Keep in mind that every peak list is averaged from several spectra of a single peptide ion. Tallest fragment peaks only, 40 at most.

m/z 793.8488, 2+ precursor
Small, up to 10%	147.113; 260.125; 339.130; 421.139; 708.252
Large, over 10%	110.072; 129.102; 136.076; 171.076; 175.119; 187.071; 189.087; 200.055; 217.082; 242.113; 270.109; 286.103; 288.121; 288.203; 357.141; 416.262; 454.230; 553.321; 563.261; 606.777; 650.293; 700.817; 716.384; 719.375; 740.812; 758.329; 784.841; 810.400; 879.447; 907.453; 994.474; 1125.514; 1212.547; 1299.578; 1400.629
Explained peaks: 175.119 = y1+ +R, 288.203 = y2+ +L, 416.262 = y3+ +Q, 553.321 = y4+ +H, 716.384 = y5+ +Y, 879.447 = y6+ +Y, 994.474 = y7+ +D, 1125.514 = y8+ +M, 563.261 = y8++, 1212.547 = y9+ +S, 606.777 = y9++, 1299.578 = y10+ +S, 650.293 = y10++, 1400.629 = y11+ +T, 700.817 = y11++, 758.329 = y12++ +N(deam), 187.071 = b2+ +AN(deam), 288.121 = b3+ +T, 708.252 = b7+, 270.109 = b3-H2O+, 357.141 = b4-H2O+, 260.125 = a3+, 784.841 = precursor-H2O++, 171.076 = internal TS-H2O, 189.087 = internal TS, 217.082 = internal N(deam)T, 421.139 = internal SSMD, 110.072 = Imm-H, 136.076 = Imm-Y
Putative peptide: AN(deam)TSSMDYYHQLR (prob. 99%)
Modified residues: deamidation on N2; Cleavages seen: 12 of 12

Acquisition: The analysed material came from Escherichia coli. The experiment used HCD for fragmentation.